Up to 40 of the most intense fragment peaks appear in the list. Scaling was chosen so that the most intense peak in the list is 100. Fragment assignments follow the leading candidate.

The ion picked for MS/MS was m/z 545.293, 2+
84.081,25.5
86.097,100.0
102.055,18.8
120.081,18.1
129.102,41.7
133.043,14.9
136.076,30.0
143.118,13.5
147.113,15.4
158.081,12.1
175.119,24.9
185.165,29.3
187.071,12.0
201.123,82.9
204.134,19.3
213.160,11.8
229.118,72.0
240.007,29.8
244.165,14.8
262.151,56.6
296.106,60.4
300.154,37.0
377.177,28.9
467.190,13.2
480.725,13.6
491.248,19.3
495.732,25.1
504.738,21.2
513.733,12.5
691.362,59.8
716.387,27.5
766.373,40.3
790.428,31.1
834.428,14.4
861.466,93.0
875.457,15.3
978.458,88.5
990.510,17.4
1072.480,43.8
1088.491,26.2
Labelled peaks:
y1 +K 147.113
y4 +TGE[+57.0215] 491.248
y6 +SL 691.362
y7 +V 790.428
y8 +A 861.466
y9 +E 990.510
b2 +VE 229.118
b3 +A 300.154
y1-H2O 129.102
a2 201.123
imm. K-NH3 84.081
imm. L/I 86.097
imm. E 102.055
Top candidate: VEAVSLTGE[+57.0215]K
Conf.: fair, 70%

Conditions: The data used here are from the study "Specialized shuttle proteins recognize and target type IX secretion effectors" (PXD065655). The sample analysed here came from Flavobacterium johnsoniae. Recorded for this sample: strain: CJ1827 (streptomycin-resistant derivative of ATCC 17061); material: cell lysate; medium: Casitone Yeast Extract (CYE); extract: anti-GFP co-immunoprecipitation after DSSO cross-linking. Protease used: trypsin. The peptides were measured on Q Exactive Plus. Processing: isotope clusters collapsed and converted to charge 1; other peaks left as measured.